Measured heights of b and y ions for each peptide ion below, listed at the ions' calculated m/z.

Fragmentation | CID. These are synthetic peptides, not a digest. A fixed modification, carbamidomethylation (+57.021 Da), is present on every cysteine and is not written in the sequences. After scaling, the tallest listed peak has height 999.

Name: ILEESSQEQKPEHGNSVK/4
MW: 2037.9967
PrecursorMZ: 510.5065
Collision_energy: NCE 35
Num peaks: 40
147.11 1 y1
214.45 1 y6+++
227.18 91 b2
257.46 1 y7+++
321.17 3 y6++
356.22 13 b3
375.20 2 y10+++
385.69 1 y7++
418.21 1 y11+++
434.22 9 y8++
447.26 2 y4
460.90 1 y12+++
485.26 6 b4
489.91 25 y13+++
498.27 10 y9++
504.28 9 y5
518.92 18 y14+++
531.59 1 b14+++
561.94 93 y15+++
562.30 93 y10++
572.29 2 b5
604.95 999 y16+++
626.82 16 y11++
631.64 3 b17+++
635.32 1 b11++
641.34 2 y6
642.64 267 y17+++
659.32 1 b6
690.85 8 y12++
734.36 6 y13++
770.38 1 y7
777.88 29 y14++
787.38 1 b7
842.40 11 y15++
853.90 1 b15++
867.43 2 y8
897.42 2 b16++
906.92 1 y16++
1123.59 1 y10
1172.58 1 b10

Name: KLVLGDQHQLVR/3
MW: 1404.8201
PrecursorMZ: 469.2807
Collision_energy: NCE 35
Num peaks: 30
171.13 1 b3++
175.12 52 y1
242.19 26 b2
256.18 2 b5++
258.17 4 y4++
274.19 44 y2
326.70 76 y5++
341.25 23 b3
387.27 112 y3
390.73 230 y6++
446.26 69 b8++
448.24 26 y7++
454.34 41 b4
476.75 145 y8++
510.29 69 b9++
511.36 13 b5
515.33 185 y4
533.29 263 y9++
566.83 34 b10++
582.83 451 y10++
616.36 28 b11++
626.39 363 b6
639.37 999 y11++
652.39 54 y5
754.45 31 b7
780.45 35 y6
891.50 23 b8
895.47 7 y7
952.50 34 y8
1065.58 13 y9

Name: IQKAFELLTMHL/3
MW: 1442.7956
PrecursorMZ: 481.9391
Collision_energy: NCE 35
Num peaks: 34
185.63 3 b3++
200.60 7 y3++
221.14 4 b4++
242.15 136 b2
251.13 42 y4++
269.16 144 y2
294.68 22 b5++
307.67 144 y5++
359.20 130 b6++
364.21 82 y6++
370.24 90 b3
400.20 180 y3
415.74 377 b7++
441.28 31 b4
472.28 167 b8++
501.25 999 y4
502.27 311 y8++
522.81 86 b9++
588.33 60 b10++
588.35 60 b5
601.83 659 y10++
614.33 645 y5
656.86 524 b11++
665.86 414 y11++
717.39 238 b6
727.42 191 y6
830.48 269 b7
856.46 14 y7
943.56 16 b8
1003.53 5 y8
1044.61 6 b9
1074.57 9 y9
1175.65 2 b10
1202.66 1 y10

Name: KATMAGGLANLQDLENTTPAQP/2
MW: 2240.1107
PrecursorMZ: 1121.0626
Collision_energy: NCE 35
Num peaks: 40
315.17 6 y3
412.22 212 y4
432.23 4 b4
503.26 27 b5
513.27 43 y5
514.78 9 b11++
560.29 20 b6
614.31 29 y6
617.31 29 b7
728.36 49 y7
730.39 78 b8
757.39 45 b15++
801.43 93 b9
814.41 43 b16++
857.40 39 y8
915.46 219 b18++
915.47 219 b10
970.48 101 y9
999.50 128 b20++
1028.56 173 b11
1063.53 999 b21++
1085.51 194 y10
1156.61 132 b12
1213.57 61 y11
1271.64 111 b13
1326.65 70 y12
1384.73 119 b14
1440.70 32 y13
1511.73 23 y14
1513.77 160 b15
1624.82 10 y15
1627.81 53 b16
1681.84 19 y16
1728.86 142 b17
1738.86 35 y17
1809.90 13 y18
1829.91 709 b18
1926.96 3 b19
1940.94 13 y19
1998.00 62 b20

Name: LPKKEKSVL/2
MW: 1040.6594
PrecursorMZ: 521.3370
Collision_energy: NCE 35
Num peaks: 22
211.14 36 b2
231.17 23 y2
234.17 1 b4++
288.17 1 y5++
318.20 8 y3
339.24 44 b3
352.22 4 y6++
362.74 38 b6++
406.26 11 b7++
416.27 412 y7++
446.30 35 y4
455.79 709 b8++
464.79 999 y8++
467.33 24 b4
575.34 62 y5
596.38 24 b5
703.43 182 y6
724.47 77 b6
811.50 18 b7
831.53 124 y7
910.57 20 b8
928.58 43 y8

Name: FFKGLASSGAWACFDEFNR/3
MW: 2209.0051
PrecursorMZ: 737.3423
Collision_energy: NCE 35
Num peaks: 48
212.12 7 b3++
283.14 9 y4++
289.16 141 y2
295.14 31 b2
297.18 25 b5++
376.21 38 b7++
414.19 36 y6++
423.24 85 b3
436.23 287 y3
448.24 23 b9++
480.26 64 b4
483.76 89 b10++
494.20 391 y7++
529.72 300 y8++
565.27 272 y4
576.80 364 b11++
593.34 142 b5
612.31 539 b12++
622.76 261 y9++
658.28 74 y10++
664.38 326 b6
680.30 657 y5
686.79 71 y11++
692.33 301 b13++
730.31 63 y12++
751.41 116 b7
765.86 209 b14++
773.82 80 y13++
809.34 228 y14++
823.38 348 b15++
827.37 741 y6
838.45 87 b8
887.90 253 b16++
894.39 49 y16++
895.47 103 b9
958.44 27 y17++
961.43 332 b17++
966.50 567 b10
987.40 999 y7
1018.45 205 b18++
1031.98 4 y18++
1058.44 675 y8
1152.58 170 b11
1223.62 156 b12
1244.52 115 y9
1372.57 4 y11
1383.65 35 b13
1617.68 2 y14

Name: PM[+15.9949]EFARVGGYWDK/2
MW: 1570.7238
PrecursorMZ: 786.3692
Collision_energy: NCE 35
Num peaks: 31
245.10 44 b2
262.14 62 y2
374.14 81 b3
424.21 4 b7++
448.22 134 y3
481.23 11 b9++
521.21 39 b4
526.27 22 y9++
562.76 41 b10++
592.24 33 b5
599.80 34 y10++
611.28 47 y4
655.80 82 b11++
664.33 133 y11++
668.30 83 y5
713.32 999 b12++
725.33 222 y6
737.84 171 y12++
748.34 106 b6
824.39 120 y7
847.41 114 b7
904.43 71 b8
961.46 50 b9
980.49 114 y8
1051.53 102 y9
1124.52 189 b10
1198.60 142 y10
1310.60 169 b11
1327.64 134 y11
1425.63 137 b12
1474.68 6 y12

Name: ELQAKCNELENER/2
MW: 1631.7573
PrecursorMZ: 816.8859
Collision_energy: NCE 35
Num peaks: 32
243.13 6 b2
304.16 19 y2
371.19 60 b3
395.19 1 y6++
418.20 148 y3
442.23 54 b4
452.21 6 y7++
487.22 4 b8++
532.23 13 y8++
547.25 146 y4
570.32 18 b5
596.27 138 y9++
631.79 206 y10++
660.33 231 y5
665.31 5 b11++
695.82 176 y11++
729.83 8 b12++
730.36 56 b6
752.36 299 y12++
789.37 89 y6
844.40 24 b7
903.42 294 y7
973.44 66 b8
1063.45 999 y8
1086.52 25 b9
1191.54 299 y9
1215.57 52 b10
1262.58 278 y10
1329.61 16 b11
1390.64 22 y11
1458.65 39 b12
1503.72 1 y12

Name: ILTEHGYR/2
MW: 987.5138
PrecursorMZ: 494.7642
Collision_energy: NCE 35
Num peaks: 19
175.12 25 y1
227.18 187 b2
266.63 3 y4++
297.67 1 b5++
326.18 12 b6++
328.22 58 b3
331.16 18 y5++
338.18 42 y2
381.68 923 y6++
395.20 259 y3
407.71 4 b7++
457.27 30 b4
532.26 423 y4
594.32 100 b5
651.35 23 b6
661.31 235 y5
762.35 999 y6
814.41 36 b7
875.44 68 y7

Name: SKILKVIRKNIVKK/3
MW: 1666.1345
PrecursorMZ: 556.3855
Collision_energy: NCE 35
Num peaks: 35
165.11 1 b3++
216.13 82 b2
244.18 21 y4++
275.21 81 y2
301.21 24 y5++
329.22 81 b3
365.25 20 y6++
374.28 15 y3
442.30 470 b4
443.30 260 y7++
487.36 46 y4
499.85 242 y8++
533.88 671 b9++
549.38 96 y9++
570.40 35 b5
601.40 37 y5
613.43 122 y10++
647.44 122 b11++
669.97 563 y11++
696.97 184 b12++
726.51 944 y12++
729.50 39 y6
761.02 999 b13++
782.55 51 b7
790.56 12 y13++
885.60 63 y7
938.65 16 b8
998.68 96 y8
1066.75 10 b9
1097.75 4 y9
1180.79 2 b10
1225.85 2 y10
1293.87 1 b11
1392.94 1 b12
1580.11 1 y13